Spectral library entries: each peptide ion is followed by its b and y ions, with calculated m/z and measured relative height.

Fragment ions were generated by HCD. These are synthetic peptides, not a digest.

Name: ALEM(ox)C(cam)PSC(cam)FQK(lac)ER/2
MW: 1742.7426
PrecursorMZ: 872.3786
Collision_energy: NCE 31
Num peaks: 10
175.119 79 y1
185.128 100 b2
304.162 44 y2
314.171 82 b3
461.206 40 b4
504.278 46 y3
632.336 30 y4
779.405 38 y5
939.435 2 y6
1123.520 1 y8

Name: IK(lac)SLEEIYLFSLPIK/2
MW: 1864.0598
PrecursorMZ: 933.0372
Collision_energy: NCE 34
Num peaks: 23
147.113 17 y1
260.197 8 y2
314.207 73 b2
357.250 100 y3
401.239 54 b3
443.250 3 b7²⁺
470.334 23 y4
514.324 3 b4
524.782 1 b8²⁺
557.366 23 y5
643.366 2 b5
704.434 23 y6
772.409 6 b6
817.518 17 y7
885.493 4 b7
980.582 30 y8
1048.556 4 b8
1093.666 15 y9
1222.708 17 y10
1351.751 19 y11
1464.835 10 y12
1551.867 34 y13
1751.983 1 y14

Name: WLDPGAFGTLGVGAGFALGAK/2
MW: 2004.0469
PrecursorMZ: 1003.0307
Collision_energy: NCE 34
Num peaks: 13
147.113 66 y1
218.150 32 y2
275.171 69 y3
388.255 41 y4
459.293 31 y5
640.309 28 b6
787.377 46 b7
791.441 72 y9
890.509 41 y10
947.531 100 y11
1060.615 36 y12
1218.684 59 y14
1493.811 50 y17

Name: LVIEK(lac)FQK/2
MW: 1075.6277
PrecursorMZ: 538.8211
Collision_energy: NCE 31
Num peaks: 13
147.113 23 y1
213.160 55 b2
275.171 10 y2
326.244 2 b3
376.203 1 y5²⁺
422.240 14 y3
432.745 11 y6²⁺
455.286 1 b4
482.279 1 y7²⁺
622.356 28 y4
751.398 42 y5
864.483 100 y6
963.551 11 y7

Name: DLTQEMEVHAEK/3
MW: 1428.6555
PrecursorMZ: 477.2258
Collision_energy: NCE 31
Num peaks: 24
147.113 100 y1
174.100 4 y3²⁺
229.118 83 b2
242.629 19 y4²⁺
276.155 25 y2
292.164 29 y5²⁺
330.166 22 b3
347.193 58 y3
356.685 3 y6²⁺
422.205 35 y7²⁺
484.251 92 y4
486.726 21 y8²⁺
542.242 78 b9²⁺
550.756 24 y9²⁺
577.761 1 b10²⁺
583.320 76 y5
587.267 10 b5
601.280 44 y10²⁺
657.822 5 y11²⁺
712.362 71 y6
718.308 4 b6
843.403 52 y7
972.445 97 y8
1083.478 9 b9